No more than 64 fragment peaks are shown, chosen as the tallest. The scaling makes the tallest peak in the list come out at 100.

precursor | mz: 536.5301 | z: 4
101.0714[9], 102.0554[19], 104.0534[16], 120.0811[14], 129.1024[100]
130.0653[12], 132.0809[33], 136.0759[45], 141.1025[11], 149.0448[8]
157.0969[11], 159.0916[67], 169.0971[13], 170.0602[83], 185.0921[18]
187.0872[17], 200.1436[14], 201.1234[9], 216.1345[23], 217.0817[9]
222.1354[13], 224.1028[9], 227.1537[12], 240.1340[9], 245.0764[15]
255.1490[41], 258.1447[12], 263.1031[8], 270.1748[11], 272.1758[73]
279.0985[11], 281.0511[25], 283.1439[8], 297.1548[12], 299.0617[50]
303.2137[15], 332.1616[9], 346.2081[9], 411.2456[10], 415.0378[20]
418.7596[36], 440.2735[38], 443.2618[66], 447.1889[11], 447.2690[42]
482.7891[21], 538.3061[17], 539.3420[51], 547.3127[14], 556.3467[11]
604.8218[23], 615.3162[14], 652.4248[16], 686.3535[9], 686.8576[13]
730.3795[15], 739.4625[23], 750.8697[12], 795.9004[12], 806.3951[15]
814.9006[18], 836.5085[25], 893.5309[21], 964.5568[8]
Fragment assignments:
* 101.0714 = immonium Q
* 102.0554 = immonium E
* 129.1024 = y1-H2O
* 136.0759 = immonium Y
* 157.0969 = int PS-CO
* 159.0916 = immonium W
* 185.0921 = int PS
* 201.1234 = int IS
* 216.1345 = int SK
* 217.0817 = int DE-CO
* 245.0764 = int DE
* 270.1748 = y4^2+
* 272.1758 = a2
* 279.0985 = int YD
* 303.2137 = y2
* 418.7596 = y7^2+
* 440.2735 = y3
* 447.2690 = y8^2+
* 482.7891 = y9^2+
* 538.3061 = y10-H2O^2+
* 539.3420 = y4
* 547.3127 = y10^2+
* 604.8218 = y11^2+
* 615.3162 = y16^3+
* 652.4248 = y5
* 686.3535 = y12^2+
* 686.8576 = y12^2+ isotope
* 739.4625 = y6
* 750.8697 = y13^2+
* 806.3951 = y14-NH3^2+
* 814.9006 = y14^2+
* 836.5085 = y7
* 893.5309 = y8
* 964.5568 = y9
Top candidate: WISKQEYDEAGPSIVHRK (0.99)
Modifications: none | Molecular formula: C96H147N27O29 | Calculated mass: 2142.0858 Da | Precursor error: +2.6 ppm | Share of listed intensity explained: 59% | Bond coverage: 14 of 17 | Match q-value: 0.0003 | From protein: Skeletal muscle alpha-actin (Q6TKP3) | Location: 358-375 | Residues the ladder does not order: W1-I2, S3-K4, R17-K18

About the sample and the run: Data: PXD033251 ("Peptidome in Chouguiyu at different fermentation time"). The sample comes from Siniperca chuatsi. Fish homogenised in 0.01 M HCl, ethanol precipitation of protein, desalting, lyophilisation, Oasis HLB and MCX cleanup; Easy-nLC 1200 C18 90 min gradient, Q Exactive HF-X positive mode, m/z 350-1500, data-dependent top-20 MS/MS. Conditions of this sample: material: fermented fish (Chouguiyu); treatment: spontaneous fermentation; time: 8 days fermentation; extract: peptide extract (0.01 M HCl, ethanol deproteinised). No protease was added before measurement. The spectra were recorded with HCD fragmentation.